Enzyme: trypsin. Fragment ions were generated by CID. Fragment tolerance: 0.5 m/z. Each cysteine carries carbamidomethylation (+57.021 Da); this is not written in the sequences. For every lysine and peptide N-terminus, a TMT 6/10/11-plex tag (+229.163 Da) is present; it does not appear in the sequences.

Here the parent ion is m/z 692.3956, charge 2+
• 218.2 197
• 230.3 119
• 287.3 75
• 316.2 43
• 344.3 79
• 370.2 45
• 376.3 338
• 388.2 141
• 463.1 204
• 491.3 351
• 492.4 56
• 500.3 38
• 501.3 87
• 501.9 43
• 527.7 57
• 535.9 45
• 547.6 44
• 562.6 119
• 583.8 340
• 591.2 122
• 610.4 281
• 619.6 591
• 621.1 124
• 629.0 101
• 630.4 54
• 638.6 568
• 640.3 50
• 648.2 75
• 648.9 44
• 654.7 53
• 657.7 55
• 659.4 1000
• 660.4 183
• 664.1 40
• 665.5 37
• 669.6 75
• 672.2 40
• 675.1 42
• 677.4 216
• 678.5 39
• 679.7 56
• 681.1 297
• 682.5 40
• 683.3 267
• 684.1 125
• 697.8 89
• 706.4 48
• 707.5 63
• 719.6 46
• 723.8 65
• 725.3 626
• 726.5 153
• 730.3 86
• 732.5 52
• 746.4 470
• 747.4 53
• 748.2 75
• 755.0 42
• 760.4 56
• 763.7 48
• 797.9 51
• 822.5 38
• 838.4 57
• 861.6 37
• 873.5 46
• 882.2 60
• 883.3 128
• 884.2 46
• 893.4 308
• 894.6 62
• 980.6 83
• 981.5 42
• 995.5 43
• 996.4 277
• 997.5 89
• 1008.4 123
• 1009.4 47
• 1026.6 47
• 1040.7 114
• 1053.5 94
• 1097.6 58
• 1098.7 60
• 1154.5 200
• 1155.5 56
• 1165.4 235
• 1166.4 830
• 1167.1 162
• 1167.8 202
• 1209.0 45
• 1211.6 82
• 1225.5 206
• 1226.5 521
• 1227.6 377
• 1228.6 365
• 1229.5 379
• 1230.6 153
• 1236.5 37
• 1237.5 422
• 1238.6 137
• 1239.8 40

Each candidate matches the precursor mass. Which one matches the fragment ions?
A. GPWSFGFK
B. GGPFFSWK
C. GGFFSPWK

C
Matched ions (b and y): 7 for A, 9 for B and 14 for C.

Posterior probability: 0.99
Assigned peaks:
- b(1), 287.3
- a(2), 316.2
- b(2), 344.3
- y(1), 376.3
- b(3), 491.3
- b(3) iso1, 492.4
- a(4), 610.4
- y(3), 659.4
- y(3) iso1, 660.4
- prec-H2O++, 683.3
- b(5), 725.3
- y(4), 746.4
- y(4) iso1, 747.4
- b(6), 822.5
- y(5), 893.4
- b(7), 1008.4
- b(7) iso1, 1009.4
- y(6), 1040.7
- y(7), 1097.6